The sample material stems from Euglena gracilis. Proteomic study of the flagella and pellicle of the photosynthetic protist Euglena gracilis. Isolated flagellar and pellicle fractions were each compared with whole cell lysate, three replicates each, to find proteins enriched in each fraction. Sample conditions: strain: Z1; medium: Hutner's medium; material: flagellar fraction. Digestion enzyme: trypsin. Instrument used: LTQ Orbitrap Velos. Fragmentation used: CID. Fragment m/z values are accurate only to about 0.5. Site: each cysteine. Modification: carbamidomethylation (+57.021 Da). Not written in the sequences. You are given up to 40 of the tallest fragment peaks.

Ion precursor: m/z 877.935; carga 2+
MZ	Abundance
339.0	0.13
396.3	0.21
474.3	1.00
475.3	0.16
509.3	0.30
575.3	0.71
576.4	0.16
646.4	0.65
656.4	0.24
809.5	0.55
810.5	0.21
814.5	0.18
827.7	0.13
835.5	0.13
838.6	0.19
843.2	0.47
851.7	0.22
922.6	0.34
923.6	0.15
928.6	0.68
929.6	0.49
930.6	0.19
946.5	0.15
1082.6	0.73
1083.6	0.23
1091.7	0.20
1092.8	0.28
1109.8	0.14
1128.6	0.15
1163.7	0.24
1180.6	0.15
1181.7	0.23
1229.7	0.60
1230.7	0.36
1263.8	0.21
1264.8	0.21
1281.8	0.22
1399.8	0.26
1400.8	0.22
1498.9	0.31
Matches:
1) QQVGLFCLYATPSDR | 99%
Modified residues: only the fixed ones
Precursor neutral mass: 1753.855 Da
Peak assignments: {"474.3": "y4", "1082.6": "y9", "575.3": "y5", "928.6": "b8-H2O", "646.4": "y6", "1229.7": "y10", "809.5": "y7", "929.6": "b8-H2O isotope", "1230.7": "y10 isotope", "922.6": "y8", "1498.9": "y13", "509.3": "b5-NH3", "1399.8": "y12", "656.4": "b6-NH3", "1163.7": "b10-NH3", "1083.6": "y9 isotope", "1281.8": "b11", "1400.8": "y12 isotope", "396.3": "b4-NH3", "1264.8": "b11-NH3", "1263.8": "b11-H2O", "810.5": "y7 isotope", "1091.7": "b9-H2O", "576.4": "y5 isotope", "475.3": "y4 isotope", "1180.6": "b10", "923.6": "y8 isotope", "946.5": "b8", "1109.8": "b9"}